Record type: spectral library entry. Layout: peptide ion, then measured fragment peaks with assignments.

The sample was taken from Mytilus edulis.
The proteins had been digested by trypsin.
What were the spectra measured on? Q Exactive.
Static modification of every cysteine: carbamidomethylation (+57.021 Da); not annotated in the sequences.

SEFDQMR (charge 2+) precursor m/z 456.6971
86.097  100.00
189.086  81.30 a2
696.309  69.97 y5
120.080  62.26 immonium F
434.217  44.53 y3
129.102  43.90
147.112  41.02
217.081  39.18 b2
84.081  36.62
549.242  34.59 y4
70.065  32.03
175.119  29.81 y1
136.075  27.15
283.143  25.90
154.049  25.88
126.055  24.79
171.076  21.11
84.045  20.85 immonium E-H2O
110.071  19.45
130.086  19.14
102.055  18.77 immonium E
104.053  16.97 immonium M
72.081  16.55
197.128  16.04
310.178  14.67
88.039  10.69 immonium D
417.189  9.96 y3-NH3
101.071  9.83 immonium Q
158.092  9.01 y1-NH3
251.120  8.26
199.180  8.08
234.144  7.93
157.133  7.59
306.157  7.42 y2
74.060  6.73
159.091  6.64
144.065  6.37
200.138  6.11
87.055  3.76
391.159  3.68 int FDQ
169.133  3.65
682.338  3.62
244.091  3.53
260.196  3.37
555.243  3.28
686.379  3.27
700.375  3.25
199.071  3.18 b2-H2O
231.112  3.11
120.089  3.10
172.060  3.09
206.100  3.08
289.132  3.08 y2-NH3
311.138  3.04
263.103  2.94
339.163  2.83
112.087  2.82 immonium R-NH3
173.128  2.82
141.065  2.77
401.209  2.75
275.154  2.66
652.378  2.61
240.134  2.55
532.219  2.44 y4-NH3
ID confidence: 0.99

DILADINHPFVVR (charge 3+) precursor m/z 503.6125
201.123  100.00 a2
617.375  73.83 y5
868.478  20.64 y7
110.071  20.59 immonium H
229.118  19.13 b2
754.434  18.30 y6
300.155  15.91 int LAD
175.118  12.18 y1
584.317  12.15 y10²⁺
156.101  10.57
120.081  8.81 immonium F
640.857  7.81 y11²⁺
141.102  7.56
548.795  7.43 y9²⁺
1096.597  6.27 y9
520.328  5.90 y4
157.134  5.87 int LA-CO
245.128  5.80 int PF
183.113  5.55
252.109  5.19 int NH
434.741  5.17 y7²⁺
129.102  5.01
185.128  4.82 int LA
299.060  4.56
235.081  4.54
551.255  4.46
632.342  4.24 y11-NH3²⁺
344.196  4.22 int PFV
309.192  4.22 y5²⁺
523.261  4.17
575.802  4.12 y10-NH3²⁺
274.185  3.90 y2
600.347  3.70 y5-NH3
217.132  3.70 int PF-CO
694.346  3.65
377.720  3.64 y6²⁺
851.449  3.57 y7-NH3
491.279  3.52 y8²⁺
636.341  3.40
373.253  3.35 y3
981.554  3.35 y8
158.092  3.30 y1-NH3
414.196  3.26 int ADIN
664.336  3.18
540.281  3.11 y9-NH3²⁺
482.769  3.10 y8-NH3²⁺
136.075  2.95
385.243  1.78
580.311  1.69
257.160  1.67 y2-NH3
123.081  1.61
169.085  1.61
552.268  1.51
141.065  1.50
228.133  1.48 int IN
365.194  1.39 int INH
133.061  1.36
224.113  1.36 int NH-CO
737.413  1.34 y6-NH3
343.160  1.28 int DIN
417.715  1.28
426.231  1.27 y7-NH3²⁺
506.230  1.15
880.459  1.15
ID confidence: 0.99

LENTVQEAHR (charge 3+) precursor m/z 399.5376
86.097  100.00 immonium L/I
640.313  57.67 y5
175.118  33.91 y1
215.138  31.23 a2
512.256  30.30 y4
84.081  26.68
129.102  25.54
110.071  24.26 immonium H
84.045  23.63 immonium E-H2O
383.214  21.66 y3
739.382  20.57 y6
101.071  17.09 immonium Q
623.289  16.80 y5-NH3
173.128  14.65 int TV-CO
147.112  14.31
216.097  13.90 int NT
102.055  13.17 immonium E
130.086  12.41
312.179  11.63 y2
243.133  9.47 b2
188.102  8.62 int NT-CO
198.086  8.38 int NT-H2O
311.655  7.52 y5-H2O²⁺
120.080  7.45
327.130  7.00
87.055  6.91 immonium N
622.300  6.74 y5-H2O
840.425  6.38 y7
312.147  6.37 y5-NH3²⁺
171.075  6.12
226.081  6.09 int EN-H2O
88.039  6.00
136.075  5.70
381.177  5.51
244.165  4.90
494.241  4.79 y4-H2O
197.128  4.64
143.081  4.54
129.065  4.48
209.103  4.48 int AH
201.122  4.42 int TV
158.091  4.38 y1-NH3
270.145  4.31
297.154  4.09
92.111  4.05
183.111  4.03 int TV-H2O
426.194  4.03
104.053  3.99
650.304  3.85
309.118  3.85
343.233  3.77
605.275  2.33
357.174  2.30 b3
155.117  2.25
199.071  2.22
244.091  2.20 int EN
311.171  2.16
295.149  2.16 y2-NH3
320.659  2.10 y5²⁺
112.087  2.08 immonium R-NH3
343.199  2.06
287.133  2.02
380.192  2.00
366.184  1.99 y3-NH3
ID confidence: 0.99